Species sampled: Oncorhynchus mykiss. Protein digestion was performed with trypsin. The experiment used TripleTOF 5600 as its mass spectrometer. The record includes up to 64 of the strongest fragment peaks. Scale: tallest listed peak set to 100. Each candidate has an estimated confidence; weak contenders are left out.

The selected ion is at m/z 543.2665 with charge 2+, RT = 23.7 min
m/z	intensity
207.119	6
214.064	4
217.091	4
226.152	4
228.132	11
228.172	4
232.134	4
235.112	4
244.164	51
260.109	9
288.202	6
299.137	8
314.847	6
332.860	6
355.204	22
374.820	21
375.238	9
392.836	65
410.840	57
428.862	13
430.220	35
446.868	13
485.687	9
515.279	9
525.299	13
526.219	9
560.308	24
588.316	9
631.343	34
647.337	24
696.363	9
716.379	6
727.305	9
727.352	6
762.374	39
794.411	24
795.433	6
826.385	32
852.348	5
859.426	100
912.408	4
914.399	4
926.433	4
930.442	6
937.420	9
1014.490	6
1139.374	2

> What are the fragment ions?
y2 244.164 | y3-NH3 355.204 | b5 526.219 | y5 560.308 | y6 631.343 | y7 794.411 | y9 1014.490

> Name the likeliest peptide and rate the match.
AGYYATSQPK - very strong, 99%

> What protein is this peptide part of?
Claudin (cldn15la, A0A060YDB1), residues 193 to 202.

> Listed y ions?
y2, y5, y6, y7 and y9.

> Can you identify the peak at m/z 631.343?
m/z 631.343: y6, the last 6 residues (ATSQPK), charge 1+.